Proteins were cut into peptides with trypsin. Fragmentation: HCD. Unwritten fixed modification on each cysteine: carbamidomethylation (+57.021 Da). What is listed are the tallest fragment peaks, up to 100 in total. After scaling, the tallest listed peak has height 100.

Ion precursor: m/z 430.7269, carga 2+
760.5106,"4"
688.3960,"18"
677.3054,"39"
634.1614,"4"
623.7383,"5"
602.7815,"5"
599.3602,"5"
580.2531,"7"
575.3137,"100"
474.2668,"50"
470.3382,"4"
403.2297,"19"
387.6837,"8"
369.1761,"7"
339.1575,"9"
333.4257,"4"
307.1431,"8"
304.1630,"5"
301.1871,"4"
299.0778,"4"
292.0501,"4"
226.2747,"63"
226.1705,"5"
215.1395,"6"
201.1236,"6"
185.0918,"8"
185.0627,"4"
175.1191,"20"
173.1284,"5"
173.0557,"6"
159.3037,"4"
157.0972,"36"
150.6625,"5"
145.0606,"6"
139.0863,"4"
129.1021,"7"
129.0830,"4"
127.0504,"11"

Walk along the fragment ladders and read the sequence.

In neutral form, the 2+ precursor at m/z 430.7269 has a mass of 859.439 Da.

From a start of water plus a proton (19.018), the y ions read from the C-terminal end:
y1 175.1191: +156.1013 = R
y2 304.1630: +129.0439 = E
y3 403.2297: +99.0667 = V
y4 474.2668: +71.0371 = A
y5 575.3137: +101.0469 = T
y6 688.3960: +113.0823 = L/I
From the end of the y ladder to the whole peptide (MH+): 172.05 = tentatively D + G, order unknown

So far the sequence reads (172.05 Da)LTAVER, with masses in place of the unread parts. Each L may be isoleucine.

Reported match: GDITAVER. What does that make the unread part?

172.05: GD, 172.048 by calculation
The whole peptide comes to 859.440 Da, against 859.439 measured.

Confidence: 99%
Labelled peaks: 575.3137: y5; 474.2668: y4; 175.1191: y1; 403.2297: y3; 688.3960: y6; 369.1761: b4-H2O; 173.0557: b2; 215.1395: internal IT; 145.0606: a2; 304.1630: y2